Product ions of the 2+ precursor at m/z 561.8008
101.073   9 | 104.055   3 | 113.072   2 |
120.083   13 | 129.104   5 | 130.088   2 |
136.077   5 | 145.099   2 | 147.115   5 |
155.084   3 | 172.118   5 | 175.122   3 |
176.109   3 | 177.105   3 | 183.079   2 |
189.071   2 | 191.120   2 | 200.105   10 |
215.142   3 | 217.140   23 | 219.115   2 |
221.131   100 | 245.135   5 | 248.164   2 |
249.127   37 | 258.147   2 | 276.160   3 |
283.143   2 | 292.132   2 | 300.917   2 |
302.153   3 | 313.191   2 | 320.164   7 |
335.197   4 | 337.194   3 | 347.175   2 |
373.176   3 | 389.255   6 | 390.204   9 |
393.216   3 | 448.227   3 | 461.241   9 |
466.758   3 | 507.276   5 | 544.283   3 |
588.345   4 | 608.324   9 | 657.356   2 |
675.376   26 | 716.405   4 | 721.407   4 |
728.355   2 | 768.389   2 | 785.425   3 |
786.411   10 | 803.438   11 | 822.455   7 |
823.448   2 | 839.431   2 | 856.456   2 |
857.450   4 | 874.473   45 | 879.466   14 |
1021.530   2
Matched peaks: 147.115 y1 | 276.160 y2 | 390.204 y3 | 461.241 y4 | 675.376 y6 | 803.438 y7 | 874.473 y8 | 249.127 b2 | 320.164 b3 | 448.227 b4 | 129.104 y1-H2O | 130.088 y1-NH3 | 258.147 y2-H2O | 373.176 y3-NH3 | 785.425 y7-H2O | 786.411 y7-NH3 | 393.216 y7-H2O(2+) | 856.456 y8-H2O | 857.450 y8-NH3 | 302.153 b3-H2O | 544.283 b5-NH3 | 221.131 a2 | 191.120 int(FA-CO) | 200.105 int(AQ) | 215.142 int(LT) | 219.115 int(FA) | 313.191 int(AQL) | 347.175 int(FAQ) | 101.073 imm(Q) | 120.083 imm(F)
Potential peptides:
- TFAQLTANEK - 0.99
Monoisotopic mass: 1121.5717 Da
Precursor error: +13.7 ppm
Matched intensity: 70%
Bonds covered: 7 of 9
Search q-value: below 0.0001
Neutral mass: 1121.587 Da
Further peaks fit a co-eluting peptide: ATQTLTGAGFR, 2+, precursor 561.81. Ions: 175.122 y1 | 507.276 y5 | 608.324 y6 | 721.407 y7 | 822.455 y8

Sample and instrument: The sample: material: bacterial cells; medium: meat simulation medium; time: exponential growth phase. The proteins were cleaved with trypsin. Acquired on Q Exactive HF-X with HCD.